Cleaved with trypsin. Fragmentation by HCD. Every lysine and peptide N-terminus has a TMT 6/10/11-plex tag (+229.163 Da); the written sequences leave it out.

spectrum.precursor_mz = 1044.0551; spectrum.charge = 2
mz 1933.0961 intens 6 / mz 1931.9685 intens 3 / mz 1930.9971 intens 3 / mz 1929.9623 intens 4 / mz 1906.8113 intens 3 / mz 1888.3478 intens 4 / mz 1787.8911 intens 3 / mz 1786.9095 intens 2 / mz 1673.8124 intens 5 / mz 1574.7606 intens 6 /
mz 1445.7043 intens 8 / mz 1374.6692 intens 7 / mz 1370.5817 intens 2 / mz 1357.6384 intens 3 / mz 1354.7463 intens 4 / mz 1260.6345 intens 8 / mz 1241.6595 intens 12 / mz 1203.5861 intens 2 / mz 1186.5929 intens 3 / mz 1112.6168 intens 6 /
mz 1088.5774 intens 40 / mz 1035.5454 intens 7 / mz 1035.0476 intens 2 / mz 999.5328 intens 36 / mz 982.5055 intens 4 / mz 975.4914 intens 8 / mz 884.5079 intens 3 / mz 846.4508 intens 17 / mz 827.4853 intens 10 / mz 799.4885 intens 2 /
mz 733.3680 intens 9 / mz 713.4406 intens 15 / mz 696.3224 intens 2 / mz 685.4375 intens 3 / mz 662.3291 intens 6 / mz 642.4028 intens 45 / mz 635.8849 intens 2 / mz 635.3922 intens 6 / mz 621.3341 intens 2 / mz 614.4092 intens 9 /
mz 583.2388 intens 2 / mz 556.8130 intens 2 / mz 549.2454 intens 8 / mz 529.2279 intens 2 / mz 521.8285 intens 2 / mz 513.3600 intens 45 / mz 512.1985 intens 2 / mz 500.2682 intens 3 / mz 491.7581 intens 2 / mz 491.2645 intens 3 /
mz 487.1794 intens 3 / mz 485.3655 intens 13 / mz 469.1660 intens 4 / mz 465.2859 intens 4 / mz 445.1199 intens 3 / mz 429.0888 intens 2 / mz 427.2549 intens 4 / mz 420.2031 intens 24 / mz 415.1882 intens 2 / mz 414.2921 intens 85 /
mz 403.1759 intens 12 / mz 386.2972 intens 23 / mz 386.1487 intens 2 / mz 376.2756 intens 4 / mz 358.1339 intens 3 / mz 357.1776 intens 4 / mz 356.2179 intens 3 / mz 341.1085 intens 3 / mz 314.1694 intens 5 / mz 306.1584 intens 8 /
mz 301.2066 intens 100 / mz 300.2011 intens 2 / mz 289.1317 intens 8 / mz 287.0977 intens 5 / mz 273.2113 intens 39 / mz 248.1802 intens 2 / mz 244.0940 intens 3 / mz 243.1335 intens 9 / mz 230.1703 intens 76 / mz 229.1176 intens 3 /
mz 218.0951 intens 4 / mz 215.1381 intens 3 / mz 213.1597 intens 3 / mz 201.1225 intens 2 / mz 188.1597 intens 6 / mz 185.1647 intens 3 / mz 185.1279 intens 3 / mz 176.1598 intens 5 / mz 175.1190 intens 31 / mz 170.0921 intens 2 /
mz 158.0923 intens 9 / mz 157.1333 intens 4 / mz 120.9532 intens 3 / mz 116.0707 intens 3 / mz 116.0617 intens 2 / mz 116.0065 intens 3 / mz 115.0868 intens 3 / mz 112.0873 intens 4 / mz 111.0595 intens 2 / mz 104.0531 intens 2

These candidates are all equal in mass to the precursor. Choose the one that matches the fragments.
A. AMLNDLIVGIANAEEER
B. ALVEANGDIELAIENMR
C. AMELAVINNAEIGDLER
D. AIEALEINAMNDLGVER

The answer is B, ALVEANGDIELAIENMR. Matching the b and y ions to the spectrum gives 3 for A, 26 for B, 3 for C and 5 for D.

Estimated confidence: 0.90
Fragment assignments: y1 at 175.1190, y2 at 306.1584, y3 at 420.2031, y4 at 549.2454, y5 at 662.3291, y6 at 733.3680, y7 at 846.4508, y8 at 975.4914, y9 at 1088.5774, y11 at 1260.6345, y12 at 1374.6692, y13 at 1445.7043, y14 at 1574.7606, y15 at 1673.8124, y16 at 1786.9095, b1 at 301.2066, b2 at 414.2921, b3 at 513.3600, b4 at 642.4028, b5 at 713.4406, b6 at 827.4853, b7 at 884.5079, b8 at 999.5328, b9 at 1112.6168, b10 at 1241.6595, b11 at 1354.7463, y1-17 at 158.0923, y2-17 at 289.1317, y3-17 at 403.1759, y12-17 at 1357.6384, b8-17 at 982.5055, a1 at 273.2113, a2 at 386.2972, a3 at 485.3655, a4 at 614.4092, a6 at 799.4885, parent-18^2 at 1035.0476, parent-17^2 at 1035.5454, LA-28 internal at 157.1333, LA internal at 185.1279, LV-28 internal at 185.1647, VE-28 internal at 201.1225, LV internal at 213.1597, IE-28 internal at 215.1381, VE internal at 229.1176, IE internal at 243.1335, EN internal at 244.0940, NGD internal at 287.0977, ELA internal at 314.1694, IEL internal at 356.2179, IEN internal at 357.1776, ANGD internal at 358.1339, IELA internal at 427.2549, immonium M at 104.0531, immonium R-17 at 112.0873, cleaved tag at 230.1703